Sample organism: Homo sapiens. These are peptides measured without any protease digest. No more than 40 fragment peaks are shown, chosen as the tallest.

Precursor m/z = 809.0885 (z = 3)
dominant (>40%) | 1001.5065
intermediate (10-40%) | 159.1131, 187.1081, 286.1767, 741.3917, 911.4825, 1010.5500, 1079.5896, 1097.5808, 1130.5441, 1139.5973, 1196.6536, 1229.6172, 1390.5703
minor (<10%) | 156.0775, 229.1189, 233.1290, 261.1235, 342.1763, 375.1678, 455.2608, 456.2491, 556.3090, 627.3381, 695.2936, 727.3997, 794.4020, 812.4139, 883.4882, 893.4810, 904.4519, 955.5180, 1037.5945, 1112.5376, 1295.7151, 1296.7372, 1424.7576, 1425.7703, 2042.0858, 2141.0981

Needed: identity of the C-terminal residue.
H, histidine.

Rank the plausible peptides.
SVVPSPKVSDTVVEPYNATLSVH [confident]

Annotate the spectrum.
156.08 → y1+
159.11 → a2+
187.11 → b2+
229.12 → int. VE
233.13 → int. PY-CO
261.12 → int. PY
286.18 → b3+
342.18 → y3+
375.17 → int. PYN
455.26 → y4+
556.31 → y5+
627.34 → y6+
741.39 → y7+
904.45 → y8+
1001.51 → y9+
1097.58 → b11+
1112.54 → y10-H2O+
1130.54 → y10+
1196.65 → b12+
1229.62 → y11+
1295.72 → b13+
1424.76 → b14+
1425.77 → b14+ isotope

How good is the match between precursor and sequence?
The calculated m/z is 809.0918, so the error is -4.1 ppm.

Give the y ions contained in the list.
y1, y3, y4, y5, y6, y7, y8, y9, y10 and y11.